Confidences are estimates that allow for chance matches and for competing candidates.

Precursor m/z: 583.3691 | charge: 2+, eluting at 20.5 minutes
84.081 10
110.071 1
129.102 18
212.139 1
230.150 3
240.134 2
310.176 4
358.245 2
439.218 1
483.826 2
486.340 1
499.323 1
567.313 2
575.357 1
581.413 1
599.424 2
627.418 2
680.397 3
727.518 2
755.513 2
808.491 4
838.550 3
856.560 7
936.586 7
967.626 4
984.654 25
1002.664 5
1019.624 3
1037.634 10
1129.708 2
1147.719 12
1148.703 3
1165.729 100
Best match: KTKKIKEKY (0.99)
Mods: none | Monoisotopic mass: 1164.7230 Da | Mass error: +0.5 ppm | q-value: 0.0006 | Precursor neutral mass: 1164.724 Da | Order not fixed by the main ion series: none
Explained peaks: 310.176 (y(2)), 439.218 (y(3)), 567.313 (y(4)), 680.397 (y(5)), 808.491 (y(6)), 936.586 (y(7)), 1037.634 (y(8)), 230.150 (b(2)), 358.245 (b(3)), 486.340 (b(4)), 599.424 (b(5)), 727.518 (b(6)), 856.560 (b(7)), 984.654 (b(8)), 1019.624 (y(8)-18), 212.139 (b(2)-18), 581.413 (b(5)-18), 838.550 (b(7)-18), 967.626 (b(8)-17), 483.826 (b(8)-18^2+), 1165.729 (precursor), 499.323 (internal KIKE), 84.081 (imm(K-17))

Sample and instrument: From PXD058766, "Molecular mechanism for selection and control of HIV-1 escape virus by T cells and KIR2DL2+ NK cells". The study covers Homo sapiens and Human immunodeficiency virus 1. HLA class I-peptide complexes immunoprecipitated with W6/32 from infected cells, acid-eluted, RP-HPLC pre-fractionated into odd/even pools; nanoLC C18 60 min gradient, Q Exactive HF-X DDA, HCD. Experimental condition: strain: CD4.221-C*12:02; material: B lymphoblastoid cells; treatment: HIV-1 NL4-3 PolV472A infection; genotype: virus Pol V472A mutant; time: 3 days post infection; extract: HLA class I peptides (W6/32 immunoprecipitation); fraction: odd fraction pool. The peptides were not produced by a protease digestion step.